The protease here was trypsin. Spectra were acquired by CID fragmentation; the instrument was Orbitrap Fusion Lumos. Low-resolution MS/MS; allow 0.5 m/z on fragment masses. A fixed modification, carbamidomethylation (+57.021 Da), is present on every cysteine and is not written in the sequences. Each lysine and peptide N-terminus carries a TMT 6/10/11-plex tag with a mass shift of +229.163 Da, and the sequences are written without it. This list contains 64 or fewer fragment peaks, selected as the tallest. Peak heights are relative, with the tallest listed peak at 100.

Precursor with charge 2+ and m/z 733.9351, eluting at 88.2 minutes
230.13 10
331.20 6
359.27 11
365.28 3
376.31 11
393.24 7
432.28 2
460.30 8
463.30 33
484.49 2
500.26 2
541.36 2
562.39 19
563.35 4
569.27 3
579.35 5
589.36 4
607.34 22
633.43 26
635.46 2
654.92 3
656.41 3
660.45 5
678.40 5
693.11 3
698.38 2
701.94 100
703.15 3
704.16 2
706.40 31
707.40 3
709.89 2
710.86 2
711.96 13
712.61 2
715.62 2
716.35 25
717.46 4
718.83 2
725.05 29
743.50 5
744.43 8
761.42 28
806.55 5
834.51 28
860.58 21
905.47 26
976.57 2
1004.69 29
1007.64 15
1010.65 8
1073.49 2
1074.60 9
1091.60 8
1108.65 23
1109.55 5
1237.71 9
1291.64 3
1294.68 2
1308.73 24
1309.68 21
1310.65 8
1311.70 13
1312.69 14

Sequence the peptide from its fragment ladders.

Precursor record: m/z 733.9351 | charge 2+ | neutral mass 1465.856 Da.

Starting from water plus a proton (19.018), the y series reads from the C-terminus:
y1 376.31: +357.29 = K(+229.16)
y2 463.30: +86.99 = S
y3 562.39: +99.09 = V
y4 633.43: +71.04 = A
y5 761.42: +127.99 = Q
y6 860.58: +99.16 = V
y7 1007.64: +147.06 = F
y8 1108.65: +101.01 = T
Step from the final y ion to the whole peptide (MH+): 358.21 = E with the terminal +229.16

b-ion ladder, read starting at the N-terminus, from a single proton (1.007):
b1 359.27: +358.26 = E with the terminal +229.16
b2 460.30: +101.03 = T
b3 607.34: +147.04 = F
b4 706.40: +99.06 = V
b5 834.51: +128.11 = Q
b6 905.47: +70.96 = A
b7 1004.69: +99.22 = V
b8 1091.60: +86.91 = S
MH+ - H2O - last b ion: 357.25 = K(+229.16)

The peptide assignment is ETFVQAVSK, for which the calculated mass is 1465.855 Da.

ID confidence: very strong
Explained peaks:
- y1 +K, 376.31
- y2 +S, 463.30
- y3 +V, 562.39
- y4 +A, 633.43
- y5 +Q, 761.42
- y6 +V, 860.58
- y7 +F, 1007.64
- y8 +T, 1108.65
- b1 +E, 359.27
- b2 +T, 460.30
- b3 +F, 607.34
- b4 +V, 706.40
- b5 +Q, 834.51
- b6 +A, 905.47
- b7 +V, 1004.69
- b8 +S, 1091.60
- y5-H2O, 743.50
- y5-NH3, 744.43
- b3-H2O, 589.36
- b8-NH3, 1074.60
- a1, 331.20
- a2, 432.28
- a3, 579.35
- a4, 678.40
- a5, 806.55
- a7, 976.57
- precursor-H2O²⁺, 725.05
- y3 M+1, 563.35
- b4 M+1, 707.40
- y8 M+1, 1109.55